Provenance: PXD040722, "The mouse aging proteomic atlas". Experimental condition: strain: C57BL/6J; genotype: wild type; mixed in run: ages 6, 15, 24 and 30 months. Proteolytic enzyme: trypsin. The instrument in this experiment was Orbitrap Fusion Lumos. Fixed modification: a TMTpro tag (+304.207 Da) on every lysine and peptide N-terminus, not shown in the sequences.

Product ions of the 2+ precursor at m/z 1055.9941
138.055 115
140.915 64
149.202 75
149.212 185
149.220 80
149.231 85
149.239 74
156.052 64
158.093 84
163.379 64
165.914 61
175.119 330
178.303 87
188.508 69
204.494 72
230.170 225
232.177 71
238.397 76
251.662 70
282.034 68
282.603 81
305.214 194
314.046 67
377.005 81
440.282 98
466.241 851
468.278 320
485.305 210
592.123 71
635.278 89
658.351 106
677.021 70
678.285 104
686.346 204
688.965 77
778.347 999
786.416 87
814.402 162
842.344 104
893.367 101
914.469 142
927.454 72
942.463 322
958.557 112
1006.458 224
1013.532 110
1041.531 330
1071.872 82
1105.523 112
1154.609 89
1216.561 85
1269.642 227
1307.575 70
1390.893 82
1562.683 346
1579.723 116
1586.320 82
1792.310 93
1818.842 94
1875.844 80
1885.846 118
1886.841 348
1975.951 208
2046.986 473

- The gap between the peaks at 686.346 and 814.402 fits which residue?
  The residue mass of glutamine (Q) is 128.059, which matches the gap of 128.056.

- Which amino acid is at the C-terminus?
  Arginine (R)

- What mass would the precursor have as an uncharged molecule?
  The calculation (m/z − 1.00728) × 2 returns 2109.974 Da.

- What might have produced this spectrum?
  {"YW[+31.9898]QQVIDM[+15.9949]NDYQR": "90%"}

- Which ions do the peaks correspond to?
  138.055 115 ?
140.915 64 ?
149.202 75 ?
149.212 185 ?
149.220 80 ?
149.231 85 ?
149.239 74 ?
156.052 64 ?
158.093 84 y1-NH3
163.379 64 ?
165.914 61 ?
175.119 330 y1
178.303 87 ?
188.508 69 ?
204.494 72 ?
230.170 225 ?
232.177 71 ?
238.397 76 ?
251.662 70 ?
282.034 68 ?
282.603 81 ?
305.214 194 cleaved tag
314.046 67 ?
377.005 81 ?
440.282 98 a1
466.241 851 y3
468.278 320 b1
485.305 210 ?
592.123 71 ?
635.278 89 ?
658.351 106 a2
677.021 70 ?
678.285 104 y5-NH3
686.346 204 b2
688.965 77 ?
778.347 999 y6-CH4SO
786.416 87 a3
814.402 162 b3
842.344 104 y6
893.367 101 y7-CH4SO
914.469 142 a4
927.454 72 ?
942.463 322 b4
958.557 112 ?
1006.458 224 y8-CH4SO
1013.532 110 a5
1041.531 330 b5
1071.872 82 ?
1105.523 112 y9-CH4SO
1154.609 89 b6
1216.561 85 ?
1269.642 227 b7
1307.575 70 ?
1390.893 82 ?
1562.683 346 ?
1579.723 116 ?
1586.320 82 ?
1792.310 93 ?
1818.842 94 ?
1875.844 80 ?
1885.846 118 ?
1886.841 348 ?
1975.951 208 ?
2046.986 473 ?

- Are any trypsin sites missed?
  There are none.